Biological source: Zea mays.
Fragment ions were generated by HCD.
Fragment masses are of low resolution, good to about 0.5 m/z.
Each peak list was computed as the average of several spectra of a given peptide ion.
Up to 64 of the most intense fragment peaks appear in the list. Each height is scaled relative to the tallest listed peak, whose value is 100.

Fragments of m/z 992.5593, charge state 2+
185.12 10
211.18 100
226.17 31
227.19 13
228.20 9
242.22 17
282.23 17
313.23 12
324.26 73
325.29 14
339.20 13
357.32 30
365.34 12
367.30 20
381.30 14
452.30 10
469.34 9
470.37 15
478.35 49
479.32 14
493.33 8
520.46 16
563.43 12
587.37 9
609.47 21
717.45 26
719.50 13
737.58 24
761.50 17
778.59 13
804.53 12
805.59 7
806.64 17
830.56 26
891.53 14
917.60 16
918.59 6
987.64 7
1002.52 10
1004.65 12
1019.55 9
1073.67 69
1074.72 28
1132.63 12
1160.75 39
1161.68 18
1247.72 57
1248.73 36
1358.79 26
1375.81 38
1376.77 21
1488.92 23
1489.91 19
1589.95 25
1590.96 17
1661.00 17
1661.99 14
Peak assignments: 357.32 = y3, 470.37 = y4, 761.50 = y6, 1073.67 = y9, 1160.75 = y10, 1247.72 = y11, 1375.81 = y12, 1488.92 = y13, 1589.95 = y14, 1661.00 = y15, 211.18 = b2, 324.26 = b3, 609.47 = b6, 737.58 = b7, 226.17 = y2-H2O, 452.30 = y4-H2O, 830.56 = y7-H2O, 478.35 = b5-H2O, 719.50 = b7-H2O, 806.64 = b8-H2O, 367.30 = a4, 1358.79 = y12-NH3 or a13, 479.32 = b5-H2O M+1, 1074.72 = y9 M+1, 1161.68 = y10 M+1, 1248.73 = y11 M+1, 1376.77 = y12 M+1, 1489.91 = y13 M+1, 1590.96 = y14 M+1, 1661.99 = y15 M+1
ID: PLLATLQSSPQSYQILPK
Probability correct: 0.99
PTMs: none
Elemental formula: C91H150N22O27
Calculated monoisotopic mass: 1983.1041 Da
Matched intensity: 73%
Bond coverage: 11 of 17
Order not shown by the fragments: P1-L2, P10-S12, Y13-Q14, L16-K18